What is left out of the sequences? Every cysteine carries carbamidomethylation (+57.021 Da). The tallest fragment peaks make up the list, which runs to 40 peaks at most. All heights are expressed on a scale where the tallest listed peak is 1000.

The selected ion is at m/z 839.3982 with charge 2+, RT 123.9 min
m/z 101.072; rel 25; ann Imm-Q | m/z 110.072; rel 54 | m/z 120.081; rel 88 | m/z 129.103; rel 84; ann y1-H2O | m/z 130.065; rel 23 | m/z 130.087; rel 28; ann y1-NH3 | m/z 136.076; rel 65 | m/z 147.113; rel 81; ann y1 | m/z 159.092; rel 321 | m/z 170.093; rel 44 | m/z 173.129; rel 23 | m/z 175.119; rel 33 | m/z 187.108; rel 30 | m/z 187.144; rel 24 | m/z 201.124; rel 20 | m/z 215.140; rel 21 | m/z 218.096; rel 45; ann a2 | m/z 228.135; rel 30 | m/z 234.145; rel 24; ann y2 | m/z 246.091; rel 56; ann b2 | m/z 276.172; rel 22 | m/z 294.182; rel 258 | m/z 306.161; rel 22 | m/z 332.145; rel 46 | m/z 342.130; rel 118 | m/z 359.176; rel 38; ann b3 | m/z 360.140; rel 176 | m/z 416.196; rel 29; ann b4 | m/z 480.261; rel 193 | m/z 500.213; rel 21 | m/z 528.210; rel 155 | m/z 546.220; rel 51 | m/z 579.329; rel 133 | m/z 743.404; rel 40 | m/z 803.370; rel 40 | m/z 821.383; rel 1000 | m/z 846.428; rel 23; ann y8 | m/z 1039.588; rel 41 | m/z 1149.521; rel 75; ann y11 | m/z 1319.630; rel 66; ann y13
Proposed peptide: NMLGLGDMNADQLASK (90%)
Formula: C68H116N20O25S2 | Precursor mass error: -2.6 ppm | Intensity explained: 16% | Protein match: ATPase GET3 (GET3, O43681) | Protein positions: 206-221 | Species: Homo sapiens | Precursor neutral mass: 1676.782 Da | Order not shown by the fragments: N1-M2, G6-M8, N9-A14

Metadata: The sample was prepared from Homo sapiens. Conditions of this sample: material: stimulated saliva; extract: LysC and trypsin digest; method: nano-LC C18 reversed phase, Q Exactive HF, top12 DDA HCD. Peptide fragmentation: HCD.